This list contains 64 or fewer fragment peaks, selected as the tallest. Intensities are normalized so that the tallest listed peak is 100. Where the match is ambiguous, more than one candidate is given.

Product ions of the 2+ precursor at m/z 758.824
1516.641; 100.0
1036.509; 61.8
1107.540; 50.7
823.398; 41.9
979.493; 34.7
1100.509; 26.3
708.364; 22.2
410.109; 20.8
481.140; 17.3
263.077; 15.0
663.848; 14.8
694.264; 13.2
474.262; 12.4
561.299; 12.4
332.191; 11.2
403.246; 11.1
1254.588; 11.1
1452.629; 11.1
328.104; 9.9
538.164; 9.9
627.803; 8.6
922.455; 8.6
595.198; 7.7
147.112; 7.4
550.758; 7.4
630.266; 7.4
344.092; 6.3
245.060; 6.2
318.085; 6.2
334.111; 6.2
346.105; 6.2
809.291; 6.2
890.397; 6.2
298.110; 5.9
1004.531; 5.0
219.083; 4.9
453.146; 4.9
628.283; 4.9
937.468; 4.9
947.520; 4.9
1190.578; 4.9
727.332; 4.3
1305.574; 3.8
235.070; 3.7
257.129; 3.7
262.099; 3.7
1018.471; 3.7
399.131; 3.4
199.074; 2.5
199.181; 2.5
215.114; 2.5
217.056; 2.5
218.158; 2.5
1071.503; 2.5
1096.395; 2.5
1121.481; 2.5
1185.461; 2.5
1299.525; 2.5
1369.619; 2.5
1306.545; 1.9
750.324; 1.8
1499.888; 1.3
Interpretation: M(+15.99)DM(+15.99)AGGVDFSAANAK
Reliability: 0.99
Alternatives: none in contention
Modified residues: oxidation on M1 and oxidation on M3
Fragment ions:
mz,ion
1516.641,precursor+
1036.509,y11+
1107.540,y12+
823.398,y8+
979.493,y10+
708.364,y7+
410.109,b3+
481.140,b4+
694.264,b7+
474.262,y5+
561.299,y6+
332.191,y3+
1254.588,y13+
538.164,b5+
627.803,y13++
922.455,y9+
147.112,y1+
245.060,b2-H2O+
334.111,int. DM(+15.99)A
346.105,b3-CH4SO+
809.291,b8+
453.146,a4+
1190.578,y13-CH4SO+
199.074,b2-CH4SO+
1096.395,b11-H2O+
1185.461,b12+
1369.619,y14+
1306.545,b14-CH4SO+
750.324,precursor-NH3++

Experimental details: Taxon: Dicentrarchus labrax. Experimental condition: run type: pooled QC. Proteolytic enzyme: trypsin. Acquisition instrument: TripleTOF 5600.